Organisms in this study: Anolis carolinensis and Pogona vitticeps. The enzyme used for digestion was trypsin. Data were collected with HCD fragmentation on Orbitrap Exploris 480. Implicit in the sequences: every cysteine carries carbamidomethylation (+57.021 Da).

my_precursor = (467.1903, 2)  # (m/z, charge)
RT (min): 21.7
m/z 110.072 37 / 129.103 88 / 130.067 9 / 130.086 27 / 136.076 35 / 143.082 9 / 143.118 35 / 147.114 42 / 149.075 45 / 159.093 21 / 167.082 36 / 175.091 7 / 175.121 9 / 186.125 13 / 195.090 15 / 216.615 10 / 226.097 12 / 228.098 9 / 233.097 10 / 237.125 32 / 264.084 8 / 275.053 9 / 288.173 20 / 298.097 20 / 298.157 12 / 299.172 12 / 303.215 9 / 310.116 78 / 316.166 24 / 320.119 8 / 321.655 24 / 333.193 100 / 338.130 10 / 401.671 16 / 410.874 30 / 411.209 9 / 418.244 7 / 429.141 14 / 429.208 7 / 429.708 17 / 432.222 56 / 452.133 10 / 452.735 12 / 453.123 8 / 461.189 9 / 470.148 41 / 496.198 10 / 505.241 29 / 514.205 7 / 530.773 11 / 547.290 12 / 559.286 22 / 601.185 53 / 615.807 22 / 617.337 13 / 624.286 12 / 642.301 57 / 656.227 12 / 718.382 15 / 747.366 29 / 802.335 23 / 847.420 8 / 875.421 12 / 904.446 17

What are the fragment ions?
147.114 = y1 +K; 333.193 = y2 +W; 505.241 = y4 +GD; 642.301 = y5 +H; 321.655 = y5^2; 802.335 = y6 +C; 401.671 = y6^2; 429.141 = b3 +MCH; 601.185 = b5 +GD; 129.103 = y1-H2O; 130.086 = y1-NH3; 316.166 = y2-NH3; 624.286 = y5-H2O; 264.084 = a2; 310.116 = int. HGD; 470.148 = int. CHGD; 496.198 = int. HGDW; 110.072 = immonium H; 159.093 = immonium W

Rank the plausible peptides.
MCHGDWK (firm)